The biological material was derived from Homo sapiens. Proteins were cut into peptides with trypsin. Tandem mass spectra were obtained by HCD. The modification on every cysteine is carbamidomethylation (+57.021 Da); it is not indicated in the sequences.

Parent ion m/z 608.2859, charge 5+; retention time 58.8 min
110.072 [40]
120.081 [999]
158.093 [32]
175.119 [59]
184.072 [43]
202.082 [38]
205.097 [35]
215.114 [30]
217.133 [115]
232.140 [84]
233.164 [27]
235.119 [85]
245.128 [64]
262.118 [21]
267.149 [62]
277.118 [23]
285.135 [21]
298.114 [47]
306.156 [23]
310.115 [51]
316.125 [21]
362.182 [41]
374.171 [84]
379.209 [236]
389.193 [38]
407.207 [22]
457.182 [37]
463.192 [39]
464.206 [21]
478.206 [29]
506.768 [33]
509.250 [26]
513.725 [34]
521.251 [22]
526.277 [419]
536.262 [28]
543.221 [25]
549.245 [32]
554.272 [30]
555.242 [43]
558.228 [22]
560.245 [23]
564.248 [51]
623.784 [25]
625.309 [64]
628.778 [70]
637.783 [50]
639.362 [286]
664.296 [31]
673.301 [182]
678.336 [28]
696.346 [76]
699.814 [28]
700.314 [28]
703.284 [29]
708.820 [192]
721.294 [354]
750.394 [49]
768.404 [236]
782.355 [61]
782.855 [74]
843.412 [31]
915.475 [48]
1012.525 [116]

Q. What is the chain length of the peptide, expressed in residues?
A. Length: 27 residues.

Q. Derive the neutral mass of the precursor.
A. 3036.393 Da, the result of (m/z minus 1.00728) times 5.

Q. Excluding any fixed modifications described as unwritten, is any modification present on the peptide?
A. The answer is no.

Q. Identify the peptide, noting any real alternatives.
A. {"YTFHGDPHATFAAFFGGSNPFEIFFGR": 0.99}

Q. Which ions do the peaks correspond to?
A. {"110.072": "immonium H", "120.081": "immonium F", "158.093": "y1-NH3", "175.119": "y1", "184.072": "internal-SN-H2O", "202.082": "internal-SN", "205.097": "internal-FG", "215.114": "y2-NH3", "217.133": "internal-PF-CO", "232.140": "y2", "235.119": "internal-PH", "245.128": "internal-PF", "262.118": "internal-FGG", "277.118": "internal-FE", "285.135": "internal-FH", "306.156": "internal-PHA", "310.115": "internal-HGD", "316.125": "internal-GGSN", "362.182": "y3-NH3", "374.171": "internal-PFE", "379.209": "y3", "407.207": "internal-PHAT", "457.182": "internal-FHGD", "478.206": "b8++", "506.768": "y8++", "509.250": "y4-NH3", "513.725": "b9++", "521.251": "a4", "526.277": "y4", "549.245": "b4", "554.272": "internal-PHATF", "555.242": "b10-H2O++", "564.248": "b10++", "625.309": "internal-PHATFA", "628.778": "b11-H2O++", "637.783": "b11++", "639.362": "y5", "664.296": "b12-H2O++", "673.301": "b12++", "699.814": "b13-H2O++", "700.314": "b13-H2O++ isotope", "703.284": "b6-H2O", "708.820": "b13++", "721.294": "b6", "750.394": "y6-H2O", "768.404": "y6", "782.355": "b14++", "782.855": "b14++ isotope", "915.475": "y7", "1012.525": "y8"}

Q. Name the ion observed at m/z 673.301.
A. The ion b12++ accounts for m/z 673.301: the first 12 residues (YTFHGDPHATFA), charge 2+.

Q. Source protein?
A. DnaJ homolog subfamily B member 4 (DNAJB4, Q9UDY4), residues 88 to 114.

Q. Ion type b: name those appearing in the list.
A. b4, b6, b8, b9, b10, b11, b12, b13 and b14.

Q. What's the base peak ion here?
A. Peak m/z 120.081 -> immonium F: the immonium ion of phenylalanine.